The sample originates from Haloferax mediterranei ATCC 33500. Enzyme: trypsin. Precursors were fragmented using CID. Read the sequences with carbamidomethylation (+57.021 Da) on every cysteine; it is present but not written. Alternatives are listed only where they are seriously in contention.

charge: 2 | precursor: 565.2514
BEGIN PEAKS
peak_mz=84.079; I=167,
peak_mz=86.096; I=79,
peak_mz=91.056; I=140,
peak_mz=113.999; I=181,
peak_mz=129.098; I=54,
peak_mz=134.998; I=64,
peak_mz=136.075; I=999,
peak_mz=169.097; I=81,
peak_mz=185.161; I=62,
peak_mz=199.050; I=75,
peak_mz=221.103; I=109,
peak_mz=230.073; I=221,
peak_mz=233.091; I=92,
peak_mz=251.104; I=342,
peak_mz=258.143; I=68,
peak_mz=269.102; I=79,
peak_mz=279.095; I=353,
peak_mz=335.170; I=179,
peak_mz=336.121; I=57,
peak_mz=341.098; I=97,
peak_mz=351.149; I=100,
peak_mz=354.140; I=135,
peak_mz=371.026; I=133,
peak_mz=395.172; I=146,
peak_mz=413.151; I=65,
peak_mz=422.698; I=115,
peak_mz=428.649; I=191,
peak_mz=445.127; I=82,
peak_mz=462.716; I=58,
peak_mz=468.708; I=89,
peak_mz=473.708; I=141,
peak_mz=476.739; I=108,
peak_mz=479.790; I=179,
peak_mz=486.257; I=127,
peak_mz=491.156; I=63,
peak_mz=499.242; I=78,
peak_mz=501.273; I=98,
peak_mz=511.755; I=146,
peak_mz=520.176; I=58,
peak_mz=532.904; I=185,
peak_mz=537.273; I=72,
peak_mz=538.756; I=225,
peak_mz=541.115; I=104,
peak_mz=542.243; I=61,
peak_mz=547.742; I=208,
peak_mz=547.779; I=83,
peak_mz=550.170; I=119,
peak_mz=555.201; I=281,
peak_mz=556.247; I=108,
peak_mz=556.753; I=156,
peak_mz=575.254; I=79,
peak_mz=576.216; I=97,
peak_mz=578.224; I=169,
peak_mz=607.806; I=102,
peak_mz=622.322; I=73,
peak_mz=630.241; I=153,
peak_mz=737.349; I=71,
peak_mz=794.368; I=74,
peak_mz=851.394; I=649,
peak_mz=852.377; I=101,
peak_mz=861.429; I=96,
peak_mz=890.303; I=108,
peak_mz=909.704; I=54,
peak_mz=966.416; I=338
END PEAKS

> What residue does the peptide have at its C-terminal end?
K (lysine).

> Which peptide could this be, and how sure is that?
YDGGDSLSMGK
Estimated confidence: 90%

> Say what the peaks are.
84.079 Imm-K-NH3; 86.096 Imm-L/I; 136.075 Imm-Y; 251.104 a2; 279.095 b2; 335.170 y3; 336.121 b3; 556.247 precursor-H2O 2+; 622.322 y6; 737.349 y7; 794.368 y8; 851.394 y9; 966.416 y10

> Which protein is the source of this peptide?
acetyl-CoA C-acyltransferase (aca1, I3RB67), residues 140 to 150.